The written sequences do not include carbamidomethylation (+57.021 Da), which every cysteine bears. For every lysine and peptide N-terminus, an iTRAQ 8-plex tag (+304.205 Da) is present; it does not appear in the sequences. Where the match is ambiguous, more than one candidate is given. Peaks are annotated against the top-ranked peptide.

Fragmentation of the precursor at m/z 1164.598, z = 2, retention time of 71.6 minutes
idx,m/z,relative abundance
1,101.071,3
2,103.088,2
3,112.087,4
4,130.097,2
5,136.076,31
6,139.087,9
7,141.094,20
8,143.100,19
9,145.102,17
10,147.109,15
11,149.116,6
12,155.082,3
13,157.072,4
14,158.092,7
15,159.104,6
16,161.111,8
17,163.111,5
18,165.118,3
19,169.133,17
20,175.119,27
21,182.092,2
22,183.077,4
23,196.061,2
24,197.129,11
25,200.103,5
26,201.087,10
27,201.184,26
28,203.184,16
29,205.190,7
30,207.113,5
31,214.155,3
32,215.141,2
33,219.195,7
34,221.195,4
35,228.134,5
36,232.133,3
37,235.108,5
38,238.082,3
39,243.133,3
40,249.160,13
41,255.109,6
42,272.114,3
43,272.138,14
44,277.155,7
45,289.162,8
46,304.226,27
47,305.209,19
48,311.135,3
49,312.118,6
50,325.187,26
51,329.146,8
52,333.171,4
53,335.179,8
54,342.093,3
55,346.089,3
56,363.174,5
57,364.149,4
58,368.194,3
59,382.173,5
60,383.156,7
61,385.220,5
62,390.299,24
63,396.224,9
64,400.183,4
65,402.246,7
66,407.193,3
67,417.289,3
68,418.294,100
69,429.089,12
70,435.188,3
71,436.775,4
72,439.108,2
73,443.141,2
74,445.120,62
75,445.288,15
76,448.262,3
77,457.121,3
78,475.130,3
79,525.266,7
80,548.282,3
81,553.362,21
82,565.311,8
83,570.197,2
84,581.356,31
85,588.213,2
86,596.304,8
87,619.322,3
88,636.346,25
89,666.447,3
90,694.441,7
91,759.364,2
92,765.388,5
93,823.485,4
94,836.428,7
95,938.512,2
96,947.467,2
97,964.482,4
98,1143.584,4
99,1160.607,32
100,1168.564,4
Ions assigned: 175.12 y1, 289.16 y2, 402.25 y3, 565.31 y4, 636.35 y5, 765.39 y6, 836.43 y7, 964.48 y8, 1160.61 y10, 418.29 b1, 581.36 b2, 694.44 b3, 823.49 b4, 938.51 b5, 1168.56 b7, 158.09 y1-NH3, 272.14 y2-NH3, 385.22 y3-NH3, 548.28 y4-NH3, 619.32 y5-NH3, 947.47 y8-NH3, 1143.58 y10-NH3, 390.30 a1, 553.36 a2, 666.45 a3, 169.13 PV-CO internal, 183.08 AE-H2O internal, 197.13 PV internal, 200.10 QA internal, 201.09 AE internal, 207.11 AY-CO internal, 215.14 LE-CO internal, 228.13 VQ internal, 235.11 AY internal, 243.13 LE internal, 249.16 YL-CO internal, 277.16 YL internal, 311.14 QAE-H2O internal, 325.19 PVQ internal, 329.15 QAE internal, 346.09 DDD internal, 364.15 EAY internal, 396.22 PVQA internal, 400.18 QAEA internal, 435.19 AEAY internal, 443.14 DDDP internal, 475.13 EDDD internal, 525.27 PVQAE internal, 596.30 PVQAEA internal, 101.07 imm. Q, 112.09 imm. R-NH3, 136.08 imm. Y, 305.21 intact tag
Proposed peptide: LYLEDDDPVQAEAYINR [very likely, 90%]
Modifications: only the fixed ones
Bonds covered: 14 of 16
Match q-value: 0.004

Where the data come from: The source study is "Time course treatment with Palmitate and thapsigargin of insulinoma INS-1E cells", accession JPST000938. Sampled organism(s): Rattus rattus. Conditions of this sample: material: INS-1E insulinoma cells; strain: INS-1E. The digestion used trypsin. Fragmentation: HCD; instrument: LTQ Orbitrap Velos.